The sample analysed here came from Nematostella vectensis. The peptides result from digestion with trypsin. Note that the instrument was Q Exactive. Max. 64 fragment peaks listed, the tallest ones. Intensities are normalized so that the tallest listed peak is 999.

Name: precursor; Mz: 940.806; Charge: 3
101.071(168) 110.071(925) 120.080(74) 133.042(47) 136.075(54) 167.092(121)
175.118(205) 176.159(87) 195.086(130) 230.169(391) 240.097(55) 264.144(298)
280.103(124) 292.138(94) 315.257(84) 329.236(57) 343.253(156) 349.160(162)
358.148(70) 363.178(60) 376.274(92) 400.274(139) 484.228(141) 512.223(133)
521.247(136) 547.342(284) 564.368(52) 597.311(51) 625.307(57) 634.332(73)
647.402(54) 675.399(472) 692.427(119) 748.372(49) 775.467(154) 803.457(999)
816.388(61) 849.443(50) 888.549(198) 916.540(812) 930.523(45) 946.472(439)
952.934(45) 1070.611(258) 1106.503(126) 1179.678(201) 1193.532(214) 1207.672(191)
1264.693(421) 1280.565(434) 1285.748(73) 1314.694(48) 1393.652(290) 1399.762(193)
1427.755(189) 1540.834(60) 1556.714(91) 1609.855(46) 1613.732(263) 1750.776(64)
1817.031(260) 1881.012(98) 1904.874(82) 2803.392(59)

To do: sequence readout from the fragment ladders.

With m/z 940.806 and charge 3+, the precursor has a neutral mass of 2819.396 Da.

y ladder, read from the C-terminal end, beginning with water plus a proton (19.018):
y1 175.118: +156.100 = R
y3 363.178: +188.060 = a gap that may be G + M, or S + T (this step gives no order)
y5 521.247: +158.069 = a gap that may be A + S, or G + T (this step gives no order)
y6 634.332: +113.085 = L/I
y7 748.372: +114.040 = N
y9 946.472: +198.100 = a gap that may be P + T (this step gives no order)
y10 1106.503: +160.031 = C(+57.02)
y11 1193.532: +87.029 = S
y12 1280.565: +87.033 = S
y13 1393.652: +113.087 = L/I
y14 1556.714: +163.062 = Y
y15 1613.732: +57.018 = G
y16 1750.776: +137.044 = H
Step from the last y ion to MH+: 1069.63 = a gap that this step does not resolve

b series read N-terminus first; origin at a proton (1.007):
b1 343.253: +342.246 = L/I with the terminal +229.16
b2 400.274: +57.021 = G
b3 547.342: +147.068 = F
b4 675.399: +128.057 = Q
b5 803.457: +128.058 = Q
b6 916.540: +113.083 = L/I
b8 1070.611: +154.071 = a gap that may be G + P (this step gives no order)
b9 1207.672: +137.061 = H
b10 1264.693: +57.021 = G
b11 1427.755: +163.062 = Y
b12 1540.834: +113.079 = L/I

These singly charged ions give only part of the sequence: (+229.16)-LGFQQL(154.071 Da)HGYLSSC(+57.02)(198.100 Da)NL(158.069 Da)(188.060 Da)R. Any L could be I.

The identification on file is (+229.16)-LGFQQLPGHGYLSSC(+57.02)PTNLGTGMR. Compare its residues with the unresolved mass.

154.071 Da is PG, whose residues add up to 154.074.
198.100 Da is PT, whose residues add up to 198.100.
158.069 Da is GT, whose residues add up to 158.069.
188.060 Da is GM, whose residues add up to 188.062.
The peptide's calculated mass is 2819.405 Da.

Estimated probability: 99%
Identified fragments: 101.071 imm. Q, 110.071 imm. H, 120.080 imm. F, 133.042 imm. C(cam), 136.075 imm. Y, 167.092 int GH-CO, 175.118 y1, 195.086 int GH, 230.169 tag ion, 292.138 int PGH, 315.257 a1, 343.253 b1, 349.160 int PGHG, 358.148 int HGY, 363.178 y3, 400.274 b2, 512.223 int PGHGY, 521.247 y5, 547.342 b3, 625.307 int PGHGYL, 634.332 y6, 647.402 a4, 675.399 b4, 748.372 y7, 775.467 a5, 803.457 b5, 849.443 b14-NH3++, 888.549 a6, 916.540 b6, 946.472 y9, 952.934 y18++, 1070.611 b8, 1106.503 y10, 1179.678 a9, 1193.532 y11, 1207.672 b9, 1264.693 b10, 1280.565 y12, 1393.652 y13, 1399.762 a11, 1427.755 b11, 1540.834 b12, 1556.714 y14, 1609.855 b13-H2O, 1613.732 y15, 1750.776 y16, 1904.874 y18